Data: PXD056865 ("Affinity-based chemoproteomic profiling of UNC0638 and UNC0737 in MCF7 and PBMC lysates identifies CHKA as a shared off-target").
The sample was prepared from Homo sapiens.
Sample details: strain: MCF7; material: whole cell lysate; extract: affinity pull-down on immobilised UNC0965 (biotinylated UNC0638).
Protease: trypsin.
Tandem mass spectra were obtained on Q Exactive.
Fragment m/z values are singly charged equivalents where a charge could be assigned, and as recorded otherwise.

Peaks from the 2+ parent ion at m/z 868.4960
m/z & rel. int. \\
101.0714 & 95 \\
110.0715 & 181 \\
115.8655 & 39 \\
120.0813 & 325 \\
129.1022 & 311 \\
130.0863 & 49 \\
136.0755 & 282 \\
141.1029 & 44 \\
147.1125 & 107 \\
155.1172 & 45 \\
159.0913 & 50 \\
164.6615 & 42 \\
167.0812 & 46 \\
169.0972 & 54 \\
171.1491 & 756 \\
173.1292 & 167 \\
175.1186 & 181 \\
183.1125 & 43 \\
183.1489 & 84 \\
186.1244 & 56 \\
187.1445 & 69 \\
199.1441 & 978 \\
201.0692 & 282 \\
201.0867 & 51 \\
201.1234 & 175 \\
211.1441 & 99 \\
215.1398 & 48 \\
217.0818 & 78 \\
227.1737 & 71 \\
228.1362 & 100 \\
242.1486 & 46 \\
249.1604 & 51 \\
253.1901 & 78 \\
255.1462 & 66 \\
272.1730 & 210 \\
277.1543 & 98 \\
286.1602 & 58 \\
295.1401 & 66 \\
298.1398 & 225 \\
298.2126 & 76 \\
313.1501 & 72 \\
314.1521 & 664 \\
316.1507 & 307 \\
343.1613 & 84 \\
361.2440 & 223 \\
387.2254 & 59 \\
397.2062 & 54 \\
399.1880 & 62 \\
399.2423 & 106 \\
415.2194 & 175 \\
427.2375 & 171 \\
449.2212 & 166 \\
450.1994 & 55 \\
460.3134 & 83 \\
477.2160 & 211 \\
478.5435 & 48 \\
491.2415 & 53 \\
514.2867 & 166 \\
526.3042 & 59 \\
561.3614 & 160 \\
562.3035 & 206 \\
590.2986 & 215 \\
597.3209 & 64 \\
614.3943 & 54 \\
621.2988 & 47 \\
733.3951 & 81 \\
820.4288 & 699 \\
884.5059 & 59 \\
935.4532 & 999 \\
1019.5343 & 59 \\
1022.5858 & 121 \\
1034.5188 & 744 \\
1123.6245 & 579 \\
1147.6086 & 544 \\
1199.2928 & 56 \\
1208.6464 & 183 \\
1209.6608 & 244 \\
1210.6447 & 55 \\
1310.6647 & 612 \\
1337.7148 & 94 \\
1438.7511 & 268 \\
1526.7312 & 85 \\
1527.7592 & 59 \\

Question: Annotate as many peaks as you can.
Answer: 120.0813 (imm F), 129.1022 (y1-H2O), 130.0863 (y1-NH3), 147.1125 (y1), 171.1491 (a2), 199.1441 (b2), 298.1398 (int(VTD-H2O)), 298.2126 (b3), 316.1507 (int(VTD)), 361.2440 (y3), 415.2194 (int(VVTD)), 450.1994 (int(TSNF)), 460.3134 (y4), 514.2867 (b5), 561.3614 (y5), 1022.5858 (y9), 1123.6245 (y10)

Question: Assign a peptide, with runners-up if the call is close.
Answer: VVVTDVTSNFLTVTIK
ID confidence: 99%